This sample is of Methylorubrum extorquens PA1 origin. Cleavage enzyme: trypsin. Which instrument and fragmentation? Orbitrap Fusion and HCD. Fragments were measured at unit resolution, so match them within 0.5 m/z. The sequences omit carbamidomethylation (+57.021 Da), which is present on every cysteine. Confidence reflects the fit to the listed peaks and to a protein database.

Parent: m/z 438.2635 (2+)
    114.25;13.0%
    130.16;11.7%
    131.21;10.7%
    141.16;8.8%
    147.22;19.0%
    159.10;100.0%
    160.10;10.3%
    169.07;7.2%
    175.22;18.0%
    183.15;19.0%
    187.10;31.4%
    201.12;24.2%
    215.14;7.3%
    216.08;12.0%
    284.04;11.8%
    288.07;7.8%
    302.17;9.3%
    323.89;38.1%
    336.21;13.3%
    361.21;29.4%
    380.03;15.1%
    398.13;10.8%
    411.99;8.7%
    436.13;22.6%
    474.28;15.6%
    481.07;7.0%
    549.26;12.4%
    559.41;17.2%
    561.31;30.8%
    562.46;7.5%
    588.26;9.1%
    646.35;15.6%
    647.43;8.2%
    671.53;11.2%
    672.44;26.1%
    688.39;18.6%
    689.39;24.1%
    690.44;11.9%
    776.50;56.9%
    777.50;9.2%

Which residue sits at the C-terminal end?
Lysine (K).

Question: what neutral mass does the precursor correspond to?
Computed: 874.512 Da. Method: (m/z − 1.00728) × 2.

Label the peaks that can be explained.
y1 +K 147.22, y3 +TI 361.21, y4 +I 474.28, y5 +S 561.31, y6 +Q 689.39, y7 +S 776.50, b2 +VS 187.10, b2-H2O 169.07, a2 159.10, y5 M+1 562.46, y6 M+1 690.44, y7 M+1 777.50

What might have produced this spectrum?
VSQSITIK
Reliability: 0.99

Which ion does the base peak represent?
The ion a2 accounts for m/z 159.10: the first 2 residues (VS), charge 1+, minus CO.

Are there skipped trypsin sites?
It has none.

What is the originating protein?
MxaD protein (mxaD, Q49142), residues 27 to 34 (other genes whose proteins hold it: 2).